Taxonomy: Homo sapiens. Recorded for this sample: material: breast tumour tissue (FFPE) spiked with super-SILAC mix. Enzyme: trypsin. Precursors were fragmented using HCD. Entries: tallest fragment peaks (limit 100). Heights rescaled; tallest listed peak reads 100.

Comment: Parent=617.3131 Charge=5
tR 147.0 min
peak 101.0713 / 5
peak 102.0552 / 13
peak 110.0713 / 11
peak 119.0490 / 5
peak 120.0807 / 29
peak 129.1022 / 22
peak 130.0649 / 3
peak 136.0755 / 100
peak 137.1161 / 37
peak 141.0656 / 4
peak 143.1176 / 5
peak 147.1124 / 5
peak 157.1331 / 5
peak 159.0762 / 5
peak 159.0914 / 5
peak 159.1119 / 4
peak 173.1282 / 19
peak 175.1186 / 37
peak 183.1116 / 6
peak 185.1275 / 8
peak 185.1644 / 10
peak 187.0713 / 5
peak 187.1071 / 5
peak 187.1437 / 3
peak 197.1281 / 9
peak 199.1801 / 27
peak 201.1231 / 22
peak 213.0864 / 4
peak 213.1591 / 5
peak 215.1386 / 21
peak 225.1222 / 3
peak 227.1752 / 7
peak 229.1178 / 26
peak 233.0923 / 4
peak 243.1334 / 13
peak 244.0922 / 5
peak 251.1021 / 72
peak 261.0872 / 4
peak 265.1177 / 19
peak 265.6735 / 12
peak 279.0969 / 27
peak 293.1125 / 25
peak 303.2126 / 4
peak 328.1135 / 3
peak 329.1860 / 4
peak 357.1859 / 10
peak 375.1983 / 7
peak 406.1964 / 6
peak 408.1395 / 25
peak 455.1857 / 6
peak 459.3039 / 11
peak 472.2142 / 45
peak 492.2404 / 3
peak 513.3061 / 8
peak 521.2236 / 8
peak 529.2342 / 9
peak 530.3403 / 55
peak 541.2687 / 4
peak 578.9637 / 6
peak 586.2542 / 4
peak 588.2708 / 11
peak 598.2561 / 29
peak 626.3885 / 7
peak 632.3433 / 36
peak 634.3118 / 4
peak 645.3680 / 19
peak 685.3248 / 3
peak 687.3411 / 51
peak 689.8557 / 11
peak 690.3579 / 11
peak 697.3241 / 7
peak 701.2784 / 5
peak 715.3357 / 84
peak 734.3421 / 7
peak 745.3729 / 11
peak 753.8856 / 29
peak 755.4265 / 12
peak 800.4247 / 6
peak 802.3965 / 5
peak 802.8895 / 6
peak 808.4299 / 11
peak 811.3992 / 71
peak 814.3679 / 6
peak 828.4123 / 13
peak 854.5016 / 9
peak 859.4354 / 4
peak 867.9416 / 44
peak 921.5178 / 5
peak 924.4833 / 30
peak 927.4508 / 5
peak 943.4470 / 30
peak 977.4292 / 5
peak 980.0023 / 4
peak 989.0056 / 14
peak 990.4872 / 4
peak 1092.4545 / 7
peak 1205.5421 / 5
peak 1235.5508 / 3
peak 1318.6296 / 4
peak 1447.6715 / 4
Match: RAEDGSVIDYELIDQDARDLYDAGVKR
Posterior probability: 0.99
Formula: C131H208N38O48 | Intensity explained: 79% | Bond coverage: 20 of 26 | Source protein: Annexin A2 (ANXA2, P07355) | Residues: 179-205 | Taxon: Homo sapiens | Order not fixed by the main ion series: R1-E3, S6-V7, A17-D19, G24-V25
Interpreted peaks: 101.0713 [immonium Q], 102.0552 [immonium E], 136.0755 [immonium Y], 159.0762 [DA-CO internal], 159.1119 [SV-CO internal], 175.1186 [y1], 185.1644 [VI-CO internal], 187.0713 [DA internal], 187.1071 [SV internal], 199.1801 [LI-CO internal], 201.1231 [ID-CO internal], 213.1591 [VI internal], 215.1386 [EL-CO internal], 225.1222 [EL-H2O internal], 227.1752 [LI internal], 229.1178 [ID internal], 243.1334 [EL internal], 244.0922 [DQ internal], 251.1021 [DY-CO internal], 265.1177 [YE-CO internal], 265.6735 [y5++], 279.0969 [DY internal], 293.1125 [YE internal], 303.2126 [y2], 357.1859 [b3], 406.1964 [b8-NH3++], 408.1395 [DYE internal], 455.1857 [b4-NH3], 459.3039 [y4], 472.2142 [b4], 521.2236 [IDYE internal], 529.2342 [b5], 530.3403 [y5], 541.2687 [y14+++], 578.9637 [y15+++], 598.2561 [b6-H2O], 632.3433 [y11++], 645.3680 [y6], 687.3411 [a7], 689.8557 [y12++], 690.3579 [y12++ isotope], 697.3241 [b7-H2O], 715.3357 [b7], 745.3729 [y13-NH3++], 753.8856 [y13++], 800.4247 [a8], 802.3965 [y14-H2O++], 802.8895 [y14-NH3++], 808.4299 [y7], 811.3992 [y14++], 828.4123 [b8], 859.4354 [y15-NH3++], 867.9416 [y15++], 921.5178 [y8], 924.4833 [y16++], 943.4470 [b9], 980.0023 [y17-H2O++], 989.0056 [y17++], 1235.5508 [b11]